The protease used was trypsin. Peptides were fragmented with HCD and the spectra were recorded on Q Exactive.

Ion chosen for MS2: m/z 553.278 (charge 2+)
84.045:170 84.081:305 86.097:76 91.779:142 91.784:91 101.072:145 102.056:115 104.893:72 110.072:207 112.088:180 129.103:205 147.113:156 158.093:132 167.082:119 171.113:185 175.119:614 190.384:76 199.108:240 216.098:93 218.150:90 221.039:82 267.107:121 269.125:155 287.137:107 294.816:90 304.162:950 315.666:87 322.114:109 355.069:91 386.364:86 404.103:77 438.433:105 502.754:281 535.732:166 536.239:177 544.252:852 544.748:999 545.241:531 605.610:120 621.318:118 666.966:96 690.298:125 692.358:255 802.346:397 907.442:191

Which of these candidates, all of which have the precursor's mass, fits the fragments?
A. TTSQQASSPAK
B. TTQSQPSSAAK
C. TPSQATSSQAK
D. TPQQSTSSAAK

C, which is TPSQATSSQAK. The counts of b and y ions that match are 3 for A, 3 for B, 7 for C and 5 for D.

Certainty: 99%
Labelled peaks: imm(Q-NH3) 84.045 | imm(K-NH3) 84.081 | imm(Q) 101.072 | y1-H2O 129.103 | y1 147.113 | a2 171.113 | b2 199.108 | y2 218.150 | y10++ 502.754 | y6 621.318 | y7 692.358 | y9 907.442